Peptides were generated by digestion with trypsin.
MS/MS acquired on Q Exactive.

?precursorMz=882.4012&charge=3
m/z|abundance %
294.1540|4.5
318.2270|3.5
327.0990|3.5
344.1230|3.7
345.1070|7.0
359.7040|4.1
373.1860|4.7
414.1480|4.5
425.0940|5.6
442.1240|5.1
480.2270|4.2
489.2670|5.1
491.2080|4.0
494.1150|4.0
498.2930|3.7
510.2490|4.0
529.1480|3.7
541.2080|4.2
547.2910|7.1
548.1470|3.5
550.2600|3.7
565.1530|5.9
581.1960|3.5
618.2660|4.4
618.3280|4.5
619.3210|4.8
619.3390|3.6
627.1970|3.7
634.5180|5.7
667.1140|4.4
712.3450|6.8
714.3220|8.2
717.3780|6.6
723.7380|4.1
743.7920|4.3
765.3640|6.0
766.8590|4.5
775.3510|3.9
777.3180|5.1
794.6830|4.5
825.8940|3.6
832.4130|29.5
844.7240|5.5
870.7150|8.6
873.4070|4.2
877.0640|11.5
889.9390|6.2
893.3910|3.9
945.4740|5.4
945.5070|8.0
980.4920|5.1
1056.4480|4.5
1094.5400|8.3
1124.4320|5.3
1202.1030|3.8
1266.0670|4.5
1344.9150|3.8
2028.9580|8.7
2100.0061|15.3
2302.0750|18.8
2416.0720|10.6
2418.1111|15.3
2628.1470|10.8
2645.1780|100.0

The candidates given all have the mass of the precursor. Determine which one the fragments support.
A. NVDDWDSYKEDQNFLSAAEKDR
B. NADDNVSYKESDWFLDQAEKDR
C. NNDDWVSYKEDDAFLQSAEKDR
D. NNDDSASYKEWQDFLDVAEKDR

D.

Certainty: 99%
Labelled peaks: 2645.1780 = precursor; 832.4130 = y7; 2302.0750 = y19; 2100.0061 = y17; 2028.9580 = y16; 945.5070 = y8; 547.2910 = y4; 345.1070 = internal-NDD; 717.3780 = y6; 889.9390 = y14(2+); 1124.4320 = b10; 442.1240 = b4-NH3; 777.3180 = b13(2+); 618.3280 = y5; 1266.0670 = y21(2+); 344.1230 = b3; 529.1480 = b5-NH3; 825.8940 = y13(2+); 327.0990 = b3-NH3